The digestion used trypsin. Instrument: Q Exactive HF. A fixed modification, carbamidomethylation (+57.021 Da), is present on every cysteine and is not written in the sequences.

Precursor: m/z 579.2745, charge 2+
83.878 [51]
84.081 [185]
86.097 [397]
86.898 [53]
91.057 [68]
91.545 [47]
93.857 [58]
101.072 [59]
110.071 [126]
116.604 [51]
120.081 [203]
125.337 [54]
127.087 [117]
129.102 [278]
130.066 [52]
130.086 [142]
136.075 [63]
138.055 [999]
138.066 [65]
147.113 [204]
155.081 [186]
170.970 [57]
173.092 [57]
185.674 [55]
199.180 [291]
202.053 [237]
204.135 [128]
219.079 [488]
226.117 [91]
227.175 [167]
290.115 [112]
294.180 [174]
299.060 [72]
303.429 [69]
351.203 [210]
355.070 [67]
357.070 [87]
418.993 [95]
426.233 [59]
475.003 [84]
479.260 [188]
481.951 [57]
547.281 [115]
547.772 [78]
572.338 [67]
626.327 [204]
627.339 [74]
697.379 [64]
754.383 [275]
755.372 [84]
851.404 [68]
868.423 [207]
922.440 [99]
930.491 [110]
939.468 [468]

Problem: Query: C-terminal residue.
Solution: K (lysine).

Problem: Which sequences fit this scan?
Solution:
- AM[+15.9949]ANGAFGQFK (99%)

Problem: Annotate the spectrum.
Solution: b2 (219.079), y9 (939.468), y1-H2O (129.102), y7 (754.383), y8 (868.423), y5 (626.327), y1 (147.113), F immonium (120.081), y4 (479.260), b2-CH4SO (155.081), K-NH3 immonium (84.081), y2 (294.180), y1-NH3 (130.086), b3 (290.115), y9-NH3 (922.440), b3-CH4SO (226.117), y8-NH3 (851.404), Q immonium (101.072)

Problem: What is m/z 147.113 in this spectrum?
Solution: Identity of m/z 147.113: y1 - the last residue (K), charge 1+.

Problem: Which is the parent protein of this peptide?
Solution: YugJ (BATR1942_13530, A0ABN3ZCA4), residues 362 to 372.

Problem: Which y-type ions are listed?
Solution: y1, y2, y4, y5, y7, y8 and y9.

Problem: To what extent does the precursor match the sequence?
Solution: +0.8 ppm, based on a calculated m/z of 579.2740.